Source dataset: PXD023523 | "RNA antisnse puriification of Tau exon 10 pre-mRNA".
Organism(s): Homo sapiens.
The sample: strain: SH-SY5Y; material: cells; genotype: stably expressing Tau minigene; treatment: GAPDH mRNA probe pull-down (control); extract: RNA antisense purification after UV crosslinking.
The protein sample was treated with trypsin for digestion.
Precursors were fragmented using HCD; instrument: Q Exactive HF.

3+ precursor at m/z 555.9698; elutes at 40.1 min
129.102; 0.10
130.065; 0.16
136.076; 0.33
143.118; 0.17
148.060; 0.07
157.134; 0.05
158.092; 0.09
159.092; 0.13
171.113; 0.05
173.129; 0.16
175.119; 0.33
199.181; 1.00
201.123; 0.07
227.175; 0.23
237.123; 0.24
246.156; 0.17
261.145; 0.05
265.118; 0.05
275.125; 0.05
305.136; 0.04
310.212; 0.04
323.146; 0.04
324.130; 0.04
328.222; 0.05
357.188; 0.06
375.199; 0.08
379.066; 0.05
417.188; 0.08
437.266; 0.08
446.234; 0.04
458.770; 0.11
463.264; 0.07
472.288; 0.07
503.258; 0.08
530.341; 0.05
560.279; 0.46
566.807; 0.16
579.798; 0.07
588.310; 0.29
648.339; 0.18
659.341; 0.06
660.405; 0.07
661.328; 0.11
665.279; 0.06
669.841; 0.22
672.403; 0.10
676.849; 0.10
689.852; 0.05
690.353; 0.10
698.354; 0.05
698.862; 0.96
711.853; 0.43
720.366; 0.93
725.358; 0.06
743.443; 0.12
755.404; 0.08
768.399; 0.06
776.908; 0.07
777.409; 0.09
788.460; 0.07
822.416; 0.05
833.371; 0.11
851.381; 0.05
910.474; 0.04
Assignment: LITYGSDRTEALK[Carbamyl]R 0.80
Measured neutral mass: 1664.888 Da
Fragment annotation:
- a2, 199.181
- y12++, 720.366
- y12-NH3++, 711.853
- y1, 175.119
- immonium Y, 136.076
- y10++, 588.310
- TY-CO internal, 237.123
- b2, 227.175
- y11++, 669.841
- y7++, 458.770
- y11-NH3++, 661.328
- y13++ M+1, 777.409
- y1-NH3, 158.092
- y13++, 776.908
- y10-NH3++, 579.798
- y13-NH3++, 768.399
- y4, 530.341
- b3, 328.222
- TY internal, 265.118
- b3-H2O, 310.212